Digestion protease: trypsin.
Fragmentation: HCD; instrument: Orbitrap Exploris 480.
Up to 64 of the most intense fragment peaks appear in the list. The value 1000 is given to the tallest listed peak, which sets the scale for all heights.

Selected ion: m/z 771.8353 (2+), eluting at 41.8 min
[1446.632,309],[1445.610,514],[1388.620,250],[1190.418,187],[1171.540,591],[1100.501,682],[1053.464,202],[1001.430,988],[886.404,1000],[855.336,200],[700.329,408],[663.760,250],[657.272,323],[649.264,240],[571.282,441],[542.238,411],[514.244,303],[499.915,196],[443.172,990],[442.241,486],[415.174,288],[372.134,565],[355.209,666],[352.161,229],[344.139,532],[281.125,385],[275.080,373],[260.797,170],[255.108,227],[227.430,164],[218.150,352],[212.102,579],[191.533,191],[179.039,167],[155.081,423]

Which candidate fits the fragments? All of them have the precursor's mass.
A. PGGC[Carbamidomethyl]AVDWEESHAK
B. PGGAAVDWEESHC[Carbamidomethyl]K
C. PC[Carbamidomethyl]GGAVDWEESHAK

Option A, PGGC[Carbamidomethyl]AVDWEESHAK. Per candidate, the matched b and y ions number 16 for A, 3 for B and 14 for C.

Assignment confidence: confident, 99%
Identified fragments: {"y2": 218.150, "y3": 355.209, "y4": 442.241, "y5": 571.282, "y6": 700.329, "y7": 886.404, "y8": 1001.430, "y9": 1100.501, "y10": 1171.540, "y13": 1445.610, "b2": 155.081, "b3": 212.102, "b4": 372.134, "b5": 443.172, "b6": 542.238, "b7": 657.272, "a4": 344.139, "a5": 415.174, "a6": 514.244, "internal-GGC[Carbamidomethyl]": 275.080}